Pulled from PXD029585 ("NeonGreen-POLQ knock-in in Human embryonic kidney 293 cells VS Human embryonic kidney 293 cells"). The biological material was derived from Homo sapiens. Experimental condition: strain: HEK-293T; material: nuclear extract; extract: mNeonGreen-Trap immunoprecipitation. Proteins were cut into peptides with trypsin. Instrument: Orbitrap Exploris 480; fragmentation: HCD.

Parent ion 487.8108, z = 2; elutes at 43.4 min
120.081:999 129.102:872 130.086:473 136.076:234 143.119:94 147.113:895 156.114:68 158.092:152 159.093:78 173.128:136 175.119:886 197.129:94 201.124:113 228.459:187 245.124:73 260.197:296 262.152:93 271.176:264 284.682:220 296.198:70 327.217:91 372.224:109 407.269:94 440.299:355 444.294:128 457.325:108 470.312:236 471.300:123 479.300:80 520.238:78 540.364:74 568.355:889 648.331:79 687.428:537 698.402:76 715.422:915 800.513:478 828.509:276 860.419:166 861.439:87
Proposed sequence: RVAIQFLK (0.99)
Modified residues: none | Chemical formula: C46H79N13O10 | Calculated mass: 973.6073 Da | Protein: Sphingosine-1-phosphate lyase 1 (SGPL1, O95470) | Position in protein: 495-502 | Species: Homo sapiens | Measured neutral mass: 973.607 Da
Fragment matches: 120.081 [Imm-F], 129.102 [y1-18], 130.086 [y1-17], 147.113 [y1], 260.197 [y2], 284.682 [b5(2+)], 327.217 [b3], 407.269 [y3], 440.299 [b4], 479.300 [precursor-17(2+)], 540.364 [a5], 568.355 [b5], 687.428 [a6], 698.402 [b6-17], 715.422 [b6], 800.513 [a7], 828.509 [b7]